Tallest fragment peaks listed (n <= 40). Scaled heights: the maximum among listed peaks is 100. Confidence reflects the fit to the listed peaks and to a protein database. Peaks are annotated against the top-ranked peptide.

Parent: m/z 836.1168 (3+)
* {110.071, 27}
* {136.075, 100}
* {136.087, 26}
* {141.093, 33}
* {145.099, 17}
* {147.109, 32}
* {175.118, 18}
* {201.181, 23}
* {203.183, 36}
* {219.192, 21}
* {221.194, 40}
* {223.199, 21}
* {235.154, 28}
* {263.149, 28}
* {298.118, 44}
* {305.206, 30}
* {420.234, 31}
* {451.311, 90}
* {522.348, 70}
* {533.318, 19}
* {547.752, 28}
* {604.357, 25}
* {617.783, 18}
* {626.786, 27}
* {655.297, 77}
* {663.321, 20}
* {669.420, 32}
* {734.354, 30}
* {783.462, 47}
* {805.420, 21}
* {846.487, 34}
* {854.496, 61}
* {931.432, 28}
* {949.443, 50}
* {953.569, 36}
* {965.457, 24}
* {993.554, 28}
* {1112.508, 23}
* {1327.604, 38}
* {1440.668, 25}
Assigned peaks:
mz,ion
451.311,y_1 +K[+304.2054]
522.348,y_2 +A
669.420,y_3 +F
783.462,y_4 +N
854.496,y_5 +A
953.569,y_6 +V
420.234,b_1 +[+304.2054]-D
663.321,b_3 +NE
734.354,b_4 +A
949.443,b_7 +GGT
1112.508,b_8 +Y
1327.604,b_11 +GTG
1440.668,b_12 +L
931.432,b_7-H2O
136.075,Imm-Y
Possible identities:
1. [+304.2054]-DNEAGGTYGTGLIVANFAK[+304.2054] (prob. 0.99)
Modifications: an iTRAQ 8-plex tag on the N-terminus and an iTRAQ 8-plex tag on K19
Theoretical neutral mass: 2505.3325 Da
Error: -1.6 ppm
Cleavages seen: 13 of 18
Source protein: Chitin-binding type-4 domain-containing protein (C7M84_002279, A0A3R7QUR6)
Location: 32-50
Order taken from the database: N2-E3, G5-T7, G9-G11

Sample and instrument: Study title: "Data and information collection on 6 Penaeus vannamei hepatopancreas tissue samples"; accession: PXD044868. In terms of species, the sample is from Penaeus vannamei. Recorded for this sample: material: hepatopancreas; treatment: white spot syndrome virus infection; time: 12 h post infection. Digested with trypsin. Instrument of acquisition: Q Exactive HF.